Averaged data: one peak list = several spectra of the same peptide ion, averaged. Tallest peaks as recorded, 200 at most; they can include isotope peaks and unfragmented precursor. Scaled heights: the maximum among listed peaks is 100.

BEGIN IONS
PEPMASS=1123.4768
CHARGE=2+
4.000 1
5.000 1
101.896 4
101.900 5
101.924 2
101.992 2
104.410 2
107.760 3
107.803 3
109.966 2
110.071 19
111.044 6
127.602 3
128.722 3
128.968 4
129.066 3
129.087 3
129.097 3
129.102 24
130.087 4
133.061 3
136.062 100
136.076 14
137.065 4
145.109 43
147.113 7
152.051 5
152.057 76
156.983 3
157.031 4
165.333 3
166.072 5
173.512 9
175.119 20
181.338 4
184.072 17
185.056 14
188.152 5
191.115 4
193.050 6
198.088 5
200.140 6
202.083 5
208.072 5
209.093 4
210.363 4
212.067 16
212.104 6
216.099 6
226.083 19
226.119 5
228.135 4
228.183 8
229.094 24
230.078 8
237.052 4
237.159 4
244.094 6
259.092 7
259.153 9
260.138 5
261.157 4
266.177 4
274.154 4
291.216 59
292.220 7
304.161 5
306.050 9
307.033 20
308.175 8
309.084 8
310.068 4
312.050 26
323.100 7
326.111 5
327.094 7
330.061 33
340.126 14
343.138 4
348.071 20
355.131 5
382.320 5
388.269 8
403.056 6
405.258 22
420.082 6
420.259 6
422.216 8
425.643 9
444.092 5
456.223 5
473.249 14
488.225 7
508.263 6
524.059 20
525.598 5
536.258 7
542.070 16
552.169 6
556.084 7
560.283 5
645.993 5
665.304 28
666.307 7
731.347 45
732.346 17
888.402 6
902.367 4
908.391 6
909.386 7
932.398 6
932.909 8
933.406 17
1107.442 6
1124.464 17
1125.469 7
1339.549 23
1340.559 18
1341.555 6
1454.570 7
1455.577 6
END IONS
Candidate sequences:
1. (+144.10)-YNNEQNGGYESDGNSPNSR [0.99]
PTMs: an iTRAQ 4-plex tag on the N-terminus; Share of listed intensity explained: 23%; Backbone bonds with an ion: 10 of 18; Stretches of unproven order: Q5-N6, G7-E10, S11-D12, G13-N14, P16-S18
Interpreted peaks:
136.076	Y immonium
145.109	whole tag
175.119	y(1)
308.175	b(1)
422.216	b(2)
456.223	y(4)-NH3
473.249	y(4)
508.263	a(3)
536.258	b(3)
560.283	y(5)
665.304	b(4)
666.307	b(4) 13C
731.347	y(7)
732.346	y(7) 13C
933.406	y(9)
1339.549	y(13)
1340.559	y(13) 13C
1341.555	y(13) 13C2

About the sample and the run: In terms of species, the sample is from Plasmodium falciparum. The spectra were recorded with HCD fragmentation.